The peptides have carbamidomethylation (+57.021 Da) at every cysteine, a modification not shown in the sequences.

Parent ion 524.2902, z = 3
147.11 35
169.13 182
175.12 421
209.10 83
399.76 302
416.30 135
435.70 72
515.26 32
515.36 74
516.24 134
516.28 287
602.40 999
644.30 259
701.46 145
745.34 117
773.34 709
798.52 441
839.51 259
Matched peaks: y5 = 602.40 | b6 = 773.34 | y7 = 798.52 | y1 = 175.12 | y7^2 = 399.76 | b5 = 644.30 | y6 = 701.46 | y3 = 416.30 | b4 = 516.24 | a6 = 745.34 | y4 = 515.36 | b7^2 = 435.70
Rank 1: ERTEQEPVSVLKR
Certainty: confident, 99%
PTMs: none | Molecular formula: C66H115N21O23 | Theoretical neutral mass: 1569.8475 Da | Mass error: +0.8 ppm | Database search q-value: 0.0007 | Order taken from the database: E1-E4, L11-K12

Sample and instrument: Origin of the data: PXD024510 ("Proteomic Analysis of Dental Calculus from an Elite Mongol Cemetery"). Sample details: organism: Homo sapiens; material: dental calculus (archaeological); extract: SP3 protein extraction, trypsin digest. The proteins had been digested by trypsin. These spectra were measured on Q Exactive.